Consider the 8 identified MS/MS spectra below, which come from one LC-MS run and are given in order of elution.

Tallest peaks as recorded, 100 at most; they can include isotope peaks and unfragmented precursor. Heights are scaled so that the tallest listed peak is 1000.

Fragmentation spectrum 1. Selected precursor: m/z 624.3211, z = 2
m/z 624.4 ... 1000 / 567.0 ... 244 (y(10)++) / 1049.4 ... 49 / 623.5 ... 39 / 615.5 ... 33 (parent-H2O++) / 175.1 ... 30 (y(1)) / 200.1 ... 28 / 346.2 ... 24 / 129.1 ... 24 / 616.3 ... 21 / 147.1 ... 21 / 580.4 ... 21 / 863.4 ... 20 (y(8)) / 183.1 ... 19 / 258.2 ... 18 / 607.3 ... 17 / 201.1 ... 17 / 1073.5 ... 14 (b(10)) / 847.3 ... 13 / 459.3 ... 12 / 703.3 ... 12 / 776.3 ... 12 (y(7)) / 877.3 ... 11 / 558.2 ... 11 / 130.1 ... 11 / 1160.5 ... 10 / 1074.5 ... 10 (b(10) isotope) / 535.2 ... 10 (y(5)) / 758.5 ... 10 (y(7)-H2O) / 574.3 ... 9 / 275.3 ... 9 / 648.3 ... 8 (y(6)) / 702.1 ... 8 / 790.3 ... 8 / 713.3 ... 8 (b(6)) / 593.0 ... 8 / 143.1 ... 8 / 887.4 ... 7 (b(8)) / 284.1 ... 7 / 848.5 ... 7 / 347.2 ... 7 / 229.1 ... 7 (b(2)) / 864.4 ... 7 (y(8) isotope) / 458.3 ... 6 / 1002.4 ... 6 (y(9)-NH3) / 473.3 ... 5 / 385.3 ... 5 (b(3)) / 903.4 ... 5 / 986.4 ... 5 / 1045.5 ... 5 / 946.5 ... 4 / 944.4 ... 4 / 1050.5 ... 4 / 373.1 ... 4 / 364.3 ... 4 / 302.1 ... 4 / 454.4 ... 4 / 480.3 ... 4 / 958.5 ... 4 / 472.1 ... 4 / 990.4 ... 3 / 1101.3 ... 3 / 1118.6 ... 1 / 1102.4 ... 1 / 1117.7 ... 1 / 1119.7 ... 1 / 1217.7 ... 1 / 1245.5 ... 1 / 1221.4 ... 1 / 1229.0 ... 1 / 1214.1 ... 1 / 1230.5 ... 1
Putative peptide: DLRSQLSSGER (high)
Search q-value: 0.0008 | From protein: Mapk-regulated corepressor-interacting protein 1 (Mcrip1, Q3UGS4) | Organism: Mus musculus

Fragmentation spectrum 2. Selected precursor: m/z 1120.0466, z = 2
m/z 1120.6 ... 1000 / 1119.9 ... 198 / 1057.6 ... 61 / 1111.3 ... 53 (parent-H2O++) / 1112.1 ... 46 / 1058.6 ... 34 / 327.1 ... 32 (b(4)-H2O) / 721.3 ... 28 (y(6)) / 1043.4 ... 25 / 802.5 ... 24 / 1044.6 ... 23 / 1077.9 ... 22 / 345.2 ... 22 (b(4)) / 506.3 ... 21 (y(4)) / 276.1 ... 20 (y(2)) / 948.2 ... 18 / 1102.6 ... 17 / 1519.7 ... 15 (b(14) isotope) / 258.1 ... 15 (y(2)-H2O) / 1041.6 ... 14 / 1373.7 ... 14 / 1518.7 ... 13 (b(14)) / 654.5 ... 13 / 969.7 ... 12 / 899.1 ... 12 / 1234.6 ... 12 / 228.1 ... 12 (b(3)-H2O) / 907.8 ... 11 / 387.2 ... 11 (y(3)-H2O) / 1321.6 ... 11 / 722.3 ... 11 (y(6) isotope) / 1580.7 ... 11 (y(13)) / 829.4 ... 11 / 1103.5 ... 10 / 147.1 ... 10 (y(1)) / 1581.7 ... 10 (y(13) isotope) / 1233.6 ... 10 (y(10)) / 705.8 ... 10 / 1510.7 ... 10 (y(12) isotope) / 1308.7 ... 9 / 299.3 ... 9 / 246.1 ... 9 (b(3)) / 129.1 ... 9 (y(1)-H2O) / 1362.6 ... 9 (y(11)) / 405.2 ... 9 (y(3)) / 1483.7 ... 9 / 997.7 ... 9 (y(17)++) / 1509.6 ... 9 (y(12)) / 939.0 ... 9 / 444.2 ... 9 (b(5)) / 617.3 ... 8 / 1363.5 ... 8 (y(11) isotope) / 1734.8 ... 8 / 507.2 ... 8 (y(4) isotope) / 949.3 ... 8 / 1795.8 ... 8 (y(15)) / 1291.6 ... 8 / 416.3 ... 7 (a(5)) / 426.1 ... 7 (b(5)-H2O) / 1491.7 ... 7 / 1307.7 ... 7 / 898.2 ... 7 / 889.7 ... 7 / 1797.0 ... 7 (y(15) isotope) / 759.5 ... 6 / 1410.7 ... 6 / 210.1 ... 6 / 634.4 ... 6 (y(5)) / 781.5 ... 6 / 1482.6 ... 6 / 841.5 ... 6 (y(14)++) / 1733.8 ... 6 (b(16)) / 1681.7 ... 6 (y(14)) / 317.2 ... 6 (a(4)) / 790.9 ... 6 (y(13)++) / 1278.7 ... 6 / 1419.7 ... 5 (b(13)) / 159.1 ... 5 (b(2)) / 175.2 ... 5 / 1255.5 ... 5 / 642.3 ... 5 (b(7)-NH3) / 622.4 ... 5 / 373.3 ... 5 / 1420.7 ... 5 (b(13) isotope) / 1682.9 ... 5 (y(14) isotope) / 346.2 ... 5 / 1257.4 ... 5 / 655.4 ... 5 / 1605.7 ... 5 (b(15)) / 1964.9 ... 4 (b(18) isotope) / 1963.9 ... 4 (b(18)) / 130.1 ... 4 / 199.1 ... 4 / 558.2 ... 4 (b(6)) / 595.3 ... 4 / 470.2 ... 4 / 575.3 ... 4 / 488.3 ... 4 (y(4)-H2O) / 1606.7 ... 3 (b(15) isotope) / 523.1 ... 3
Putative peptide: ASSVVNTAFEQREVSQTEEK (high)
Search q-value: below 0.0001

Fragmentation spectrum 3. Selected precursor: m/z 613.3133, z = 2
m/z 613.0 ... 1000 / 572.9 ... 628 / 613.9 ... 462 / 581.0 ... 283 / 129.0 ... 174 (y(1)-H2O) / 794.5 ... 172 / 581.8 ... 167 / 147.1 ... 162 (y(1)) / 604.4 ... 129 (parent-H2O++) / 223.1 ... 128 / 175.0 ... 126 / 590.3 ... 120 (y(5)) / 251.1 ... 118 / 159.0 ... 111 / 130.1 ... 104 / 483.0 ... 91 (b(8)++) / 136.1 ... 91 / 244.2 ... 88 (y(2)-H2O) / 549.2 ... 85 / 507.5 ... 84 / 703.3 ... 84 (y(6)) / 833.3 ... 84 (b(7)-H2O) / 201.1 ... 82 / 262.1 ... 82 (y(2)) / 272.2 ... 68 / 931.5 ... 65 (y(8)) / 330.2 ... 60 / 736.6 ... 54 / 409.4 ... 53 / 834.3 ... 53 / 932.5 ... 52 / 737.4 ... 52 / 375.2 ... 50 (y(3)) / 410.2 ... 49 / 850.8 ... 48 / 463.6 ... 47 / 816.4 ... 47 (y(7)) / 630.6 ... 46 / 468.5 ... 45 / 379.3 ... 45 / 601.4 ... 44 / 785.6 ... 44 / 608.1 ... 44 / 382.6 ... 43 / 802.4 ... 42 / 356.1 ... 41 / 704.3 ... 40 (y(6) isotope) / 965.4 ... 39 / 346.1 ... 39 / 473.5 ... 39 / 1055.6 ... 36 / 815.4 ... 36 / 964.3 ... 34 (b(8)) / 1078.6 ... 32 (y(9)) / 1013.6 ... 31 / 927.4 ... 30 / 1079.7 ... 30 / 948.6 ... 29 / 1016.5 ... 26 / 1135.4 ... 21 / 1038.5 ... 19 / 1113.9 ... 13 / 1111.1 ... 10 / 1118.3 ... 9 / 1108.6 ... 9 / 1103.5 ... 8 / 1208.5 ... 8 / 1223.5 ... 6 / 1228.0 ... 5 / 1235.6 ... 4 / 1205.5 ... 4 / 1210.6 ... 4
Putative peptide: M[+15.9949]M[+15.9949]DLISKIDK (high)
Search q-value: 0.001

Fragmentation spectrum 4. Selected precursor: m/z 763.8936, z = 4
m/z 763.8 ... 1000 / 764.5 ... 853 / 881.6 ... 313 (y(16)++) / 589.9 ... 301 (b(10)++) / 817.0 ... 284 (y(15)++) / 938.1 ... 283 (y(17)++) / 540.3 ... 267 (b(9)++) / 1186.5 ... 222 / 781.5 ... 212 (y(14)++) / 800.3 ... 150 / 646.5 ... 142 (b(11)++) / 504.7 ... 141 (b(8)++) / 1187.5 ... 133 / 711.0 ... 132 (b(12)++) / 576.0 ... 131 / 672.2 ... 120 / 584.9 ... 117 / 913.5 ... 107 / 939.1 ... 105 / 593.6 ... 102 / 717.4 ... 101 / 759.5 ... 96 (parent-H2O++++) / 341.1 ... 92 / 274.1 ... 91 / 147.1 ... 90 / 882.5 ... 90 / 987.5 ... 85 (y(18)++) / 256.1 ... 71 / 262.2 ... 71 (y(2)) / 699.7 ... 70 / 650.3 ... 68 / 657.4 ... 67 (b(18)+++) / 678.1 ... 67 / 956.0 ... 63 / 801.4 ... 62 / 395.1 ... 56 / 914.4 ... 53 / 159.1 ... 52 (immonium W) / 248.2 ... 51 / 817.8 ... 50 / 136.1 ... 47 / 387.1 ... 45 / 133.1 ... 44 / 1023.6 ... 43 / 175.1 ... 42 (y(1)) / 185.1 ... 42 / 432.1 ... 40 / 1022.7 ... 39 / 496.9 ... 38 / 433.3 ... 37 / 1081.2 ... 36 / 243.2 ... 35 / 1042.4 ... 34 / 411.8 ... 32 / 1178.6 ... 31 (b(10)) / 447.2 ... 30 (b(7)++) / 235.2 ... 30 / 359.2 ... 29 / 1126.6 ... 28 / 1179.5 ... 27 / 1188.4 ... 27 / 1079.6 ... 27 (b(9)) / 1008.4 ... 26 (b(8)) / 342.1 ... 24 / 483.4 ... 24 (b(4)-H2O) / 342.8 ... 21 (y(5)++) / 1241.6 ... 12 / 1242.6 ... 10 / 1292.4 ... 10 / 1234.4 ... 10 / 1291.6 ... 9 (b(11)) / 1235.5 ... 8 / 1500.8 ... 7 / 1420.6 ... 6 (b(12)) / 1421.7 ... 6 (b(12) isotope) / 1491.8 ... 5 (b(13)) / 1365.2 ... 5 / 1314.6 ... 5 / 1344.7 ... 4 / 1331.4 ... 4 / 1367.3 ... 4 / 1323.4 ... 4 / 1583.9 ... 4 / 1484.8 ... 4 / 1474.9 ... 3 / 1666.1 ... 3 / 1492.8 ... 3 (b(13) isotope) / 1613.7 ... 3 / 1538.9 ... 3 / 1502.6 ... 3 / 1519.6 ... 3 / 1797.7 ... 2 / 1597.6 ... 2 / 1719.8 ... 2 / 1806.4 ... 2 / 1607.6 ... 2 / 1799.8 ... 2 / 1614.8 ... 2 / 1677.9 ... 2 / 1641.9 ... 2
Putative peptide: ADWQVRHDAVLEAGGLHIIGTERHESR (high)
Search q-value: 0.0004

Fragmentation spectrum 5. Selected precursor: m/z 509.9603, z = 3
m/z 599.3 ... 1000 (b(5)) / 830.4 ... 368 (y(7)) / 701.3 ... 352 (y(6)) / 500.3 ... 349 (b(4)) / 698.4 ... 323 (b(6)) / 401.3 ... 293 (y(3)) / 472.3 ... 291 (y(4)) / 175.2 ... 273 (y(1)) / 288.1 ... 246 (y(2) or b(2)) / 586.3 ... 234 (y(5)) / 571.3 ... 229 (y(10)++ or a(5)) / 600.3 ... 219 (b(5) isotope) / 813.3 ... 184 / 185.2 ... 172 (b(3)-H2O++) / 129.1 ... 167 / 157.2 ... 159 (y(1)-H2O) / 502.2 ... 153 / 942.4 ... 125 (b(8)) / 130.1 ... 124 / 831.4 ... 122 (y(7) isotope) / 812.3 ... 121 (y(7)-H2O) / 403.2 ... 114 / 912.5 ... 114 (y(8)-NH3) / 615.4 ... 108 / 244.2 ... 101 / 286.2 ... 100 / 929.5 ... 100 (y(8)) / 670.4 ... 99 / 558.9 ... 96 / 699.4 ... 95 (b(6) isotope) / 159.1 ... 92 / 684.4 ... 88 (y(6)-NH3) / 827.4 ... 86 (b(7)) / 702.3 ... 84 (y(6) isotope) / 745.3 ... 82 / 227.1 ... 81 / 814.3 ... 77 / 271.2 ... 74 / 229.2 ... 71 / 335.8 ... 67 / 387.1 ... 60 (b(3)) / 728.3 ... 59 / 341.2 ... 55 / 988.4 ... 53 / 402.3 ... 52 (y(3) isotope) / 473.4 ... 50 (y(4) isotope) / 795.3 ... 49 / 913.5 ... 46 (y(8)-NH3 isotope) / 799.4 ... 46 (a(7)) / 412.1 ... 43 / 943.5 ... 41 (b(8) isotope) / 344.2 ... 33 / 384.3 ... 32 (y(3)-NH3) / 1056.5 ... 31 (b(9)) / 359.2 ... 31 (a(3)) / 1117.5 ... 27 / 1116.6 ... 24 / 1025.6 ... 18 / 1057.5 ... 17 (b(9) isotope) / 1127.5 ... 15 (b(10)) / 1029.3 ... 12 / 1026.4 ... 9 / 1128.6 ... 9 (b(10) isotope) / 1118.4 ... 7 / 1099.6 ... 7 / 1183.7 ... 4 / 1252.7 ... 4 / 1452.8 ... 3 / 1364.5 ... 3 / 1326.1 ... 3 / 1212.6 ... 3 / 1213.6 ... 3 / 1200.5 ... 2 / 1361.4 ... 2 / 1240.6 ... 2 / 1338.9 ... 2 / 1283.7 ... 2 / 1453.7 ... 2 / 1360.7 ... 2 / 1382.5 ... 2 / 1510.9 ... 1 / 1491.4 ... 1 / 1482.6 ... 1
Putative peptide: MRVLVVEDNALLR (high)
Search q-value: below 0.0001

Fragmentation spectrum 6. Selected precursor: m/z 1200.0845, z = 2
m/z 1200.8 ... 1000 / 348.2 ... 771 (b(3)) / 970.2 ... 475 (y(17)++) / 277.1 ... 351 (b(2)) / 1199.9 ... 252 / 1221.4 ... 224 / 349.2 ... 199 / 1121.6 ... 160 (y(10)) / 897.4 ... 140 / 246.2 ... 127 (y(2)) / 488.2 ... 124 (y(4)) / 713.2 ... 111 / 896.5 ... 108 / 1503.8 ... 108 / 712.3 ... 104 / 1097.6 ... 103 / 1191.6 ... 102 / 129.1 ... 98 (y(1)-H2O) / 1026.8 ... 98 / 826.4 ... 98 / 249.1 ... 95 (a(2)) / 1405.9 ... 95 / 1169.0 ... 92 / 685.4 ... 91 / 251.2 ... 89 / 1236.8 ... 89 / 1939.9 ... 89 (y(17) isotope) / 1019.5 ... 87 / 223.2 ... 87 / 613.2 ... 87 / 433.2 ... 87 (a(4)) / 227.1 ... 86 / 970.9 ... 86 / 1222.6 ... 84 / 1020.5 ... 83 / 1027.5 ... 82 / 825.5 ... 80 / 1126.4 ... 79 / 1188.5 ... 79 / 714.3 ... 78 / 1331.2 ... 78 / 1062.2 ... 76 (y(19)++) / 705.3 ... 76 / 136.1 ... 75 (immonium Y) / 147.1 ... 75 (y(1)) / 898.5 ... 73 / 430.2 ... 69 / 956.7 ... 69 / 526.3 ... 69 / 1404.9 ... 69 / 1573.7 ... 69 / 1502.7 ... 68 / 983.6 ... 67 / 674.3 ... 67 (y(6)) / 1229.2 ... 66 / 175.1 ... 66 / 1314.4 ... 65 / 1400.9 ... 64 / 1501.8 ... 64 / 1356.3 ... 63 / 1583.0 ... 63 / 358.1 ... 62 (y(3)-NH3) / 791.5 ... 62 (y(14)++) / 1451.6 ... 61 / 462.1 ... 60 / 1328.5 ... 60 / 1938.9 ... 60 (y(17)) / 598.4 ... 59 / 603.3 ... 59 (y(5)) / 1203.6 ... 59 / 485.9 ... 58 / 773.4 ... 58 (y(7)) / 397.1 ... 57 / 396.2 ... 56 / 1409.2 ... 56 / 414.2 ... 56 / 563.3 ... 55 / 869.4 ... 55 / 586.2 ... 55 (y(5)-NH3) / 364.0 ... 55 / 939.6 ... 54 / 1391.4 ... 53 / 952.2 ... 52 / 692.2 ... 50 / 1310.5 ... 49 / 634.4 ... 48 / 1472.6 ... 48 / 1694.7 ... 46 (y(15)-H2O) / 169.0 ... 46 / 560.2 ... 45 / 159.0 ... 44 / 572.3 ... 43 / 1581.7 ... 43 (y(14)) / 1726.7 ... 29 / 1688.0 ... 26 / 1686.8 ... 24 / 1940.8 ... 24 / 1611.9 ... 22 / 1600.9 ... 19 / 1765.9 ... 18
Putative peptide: IYALPEMSEEDGYKVADLEVK (high)
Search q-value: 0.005

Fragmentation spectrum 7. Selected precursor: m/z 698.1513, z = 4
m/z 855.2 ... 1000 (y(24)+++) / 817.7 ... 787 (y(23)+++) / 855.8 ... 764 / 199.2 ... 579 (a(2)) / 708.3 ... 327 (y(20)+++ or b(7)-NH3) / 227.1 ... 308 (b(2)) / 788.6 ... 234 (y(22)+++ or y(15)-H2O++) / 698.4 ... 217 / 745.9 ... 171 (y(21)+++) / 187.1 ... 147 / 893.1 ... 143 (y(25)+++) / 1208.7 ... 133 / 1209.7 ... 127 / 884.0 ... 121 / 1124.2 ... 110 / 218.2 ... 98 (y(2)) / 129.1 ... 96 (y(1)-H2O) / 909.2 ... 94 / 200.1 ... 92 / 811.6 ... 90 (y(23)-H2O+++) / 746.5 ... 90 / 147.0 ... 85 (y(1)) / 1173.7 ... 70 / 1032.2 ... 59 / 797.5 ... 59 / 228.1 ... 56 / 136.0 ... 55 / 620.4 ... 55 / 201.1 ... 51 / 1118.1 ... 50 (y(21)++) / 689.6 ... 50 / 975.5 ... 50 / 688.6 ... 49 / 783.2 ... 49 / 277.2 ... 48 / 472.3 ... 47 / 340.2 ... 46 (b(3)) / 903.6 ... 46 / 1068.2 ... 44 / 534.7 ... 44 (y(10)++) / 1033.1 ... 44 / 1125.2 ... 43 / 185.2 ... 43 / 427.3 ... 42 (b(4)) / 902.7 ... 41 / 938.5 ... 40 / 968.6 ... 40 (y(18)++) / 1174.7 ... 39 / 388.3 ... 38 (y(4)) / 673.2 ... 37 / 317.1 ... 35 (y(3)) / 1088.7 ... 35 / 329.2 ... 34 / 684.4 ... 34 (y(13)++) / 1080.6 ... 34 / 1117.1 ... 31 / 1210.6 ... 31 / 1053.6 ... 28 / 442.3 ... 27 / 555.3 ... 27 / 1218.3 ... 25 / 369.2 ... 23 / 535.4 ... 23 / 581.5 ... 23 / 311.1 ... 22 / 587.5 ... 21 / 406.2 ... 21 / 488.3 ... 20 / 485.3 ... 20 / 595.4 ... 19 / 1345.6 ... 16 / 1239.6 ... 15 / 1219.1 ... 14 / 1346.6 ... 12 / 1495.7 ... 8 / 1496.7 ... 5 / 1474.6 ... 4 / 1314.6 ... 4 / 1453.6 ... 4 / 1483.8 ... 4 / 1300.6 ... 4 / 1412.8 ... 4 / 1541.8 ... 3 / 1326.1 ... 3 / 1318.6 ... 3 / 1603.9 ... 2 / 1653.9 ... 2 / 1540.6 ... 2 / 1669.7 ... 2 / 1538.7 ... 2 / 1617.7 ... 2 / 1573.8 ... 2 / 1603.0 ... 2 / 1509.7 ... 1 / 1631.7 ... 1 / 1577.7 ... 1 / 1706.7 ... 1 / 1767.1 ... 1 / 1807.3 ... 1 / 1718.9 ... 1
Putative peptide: LILSQLGEEGRLLAIDRDPQAIAVAK (high)
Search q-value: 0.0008

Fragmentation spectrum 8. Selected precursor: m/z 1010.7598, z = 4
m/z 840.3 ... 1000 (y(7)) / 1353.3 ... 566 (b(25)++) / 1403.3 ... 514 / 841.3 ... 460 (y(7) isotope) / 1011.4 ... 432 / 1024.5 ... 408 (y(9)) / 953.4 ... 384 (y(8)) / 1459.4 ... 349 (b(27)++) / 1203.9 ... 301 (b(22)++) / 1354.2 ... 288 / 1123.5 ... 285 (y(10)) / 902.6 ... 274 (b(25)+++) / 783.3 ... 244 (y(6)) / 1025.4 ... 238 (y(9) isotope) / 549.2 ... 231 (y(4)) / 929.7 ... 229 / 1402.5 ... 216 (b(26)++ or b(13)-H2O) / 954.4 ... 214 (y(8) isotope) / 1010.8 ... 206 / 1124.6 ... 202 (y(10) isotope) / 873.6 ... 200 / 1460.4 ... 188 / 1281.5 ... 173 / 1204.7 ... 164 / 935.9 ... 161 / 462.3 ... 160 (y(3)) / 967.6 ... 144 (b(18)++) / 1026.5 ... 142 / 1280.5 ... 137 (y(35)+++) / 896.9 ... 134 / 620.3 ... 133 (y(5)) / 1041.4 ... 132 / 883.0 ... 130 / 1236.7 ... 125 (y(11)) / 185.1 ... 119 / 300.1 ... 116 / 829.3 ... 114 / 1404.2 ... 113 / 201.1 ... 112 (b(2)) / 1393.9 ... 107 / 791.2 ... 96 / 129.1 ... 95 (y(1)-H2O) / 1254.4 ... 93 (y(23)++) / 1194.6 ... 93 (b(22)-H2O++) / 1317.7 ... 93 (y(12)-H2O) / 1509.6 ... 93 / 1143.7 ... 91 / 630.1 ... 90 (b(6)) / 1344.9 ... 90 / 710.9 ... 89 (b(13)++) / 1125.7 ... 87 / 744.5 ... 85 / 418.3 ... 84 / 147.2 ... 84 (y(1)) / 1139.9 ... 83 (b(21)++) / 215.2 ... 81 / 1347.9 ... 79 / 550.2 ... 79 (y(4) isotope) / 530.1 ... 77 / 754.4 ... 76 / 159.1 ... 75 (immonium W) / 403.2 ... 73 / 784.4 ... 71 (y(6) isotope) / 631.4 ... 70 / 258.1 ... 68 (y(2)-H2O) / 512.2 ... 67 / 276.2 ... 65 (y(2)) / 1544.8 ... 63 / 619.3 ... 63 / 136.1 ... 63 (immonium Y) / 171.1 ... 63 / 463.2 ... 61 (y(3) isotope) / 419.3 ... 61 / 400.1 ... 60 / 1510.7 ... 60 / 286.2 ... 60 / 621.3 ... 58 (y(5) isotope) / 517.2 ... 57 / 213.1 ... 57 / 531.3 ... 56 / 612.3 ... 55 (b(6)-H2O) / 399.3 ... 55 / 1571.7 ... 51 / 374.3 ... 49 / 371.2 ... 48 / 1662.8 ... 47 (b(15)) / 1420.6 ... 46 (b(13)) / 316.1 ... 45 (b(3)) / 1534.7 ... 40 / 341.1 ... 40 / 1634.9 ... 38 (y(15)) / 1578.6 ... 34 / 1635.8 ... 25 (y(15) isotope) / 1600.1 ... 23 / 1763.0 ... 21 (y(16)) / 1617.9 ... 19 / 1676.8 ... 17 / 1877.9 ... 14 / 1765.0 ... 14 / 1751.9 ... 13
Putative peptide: ISDNTVMTTSRDVLETLGTDKQPSDVLVALGYASWEK (high)
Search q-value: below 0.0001

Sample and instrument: Digestion protease: trypsin. Tandem mass spectra were obtained on Orbitrap Fusion by means of HCD fragmentation. Expect fragment mass errors of up to 0.5 m/z.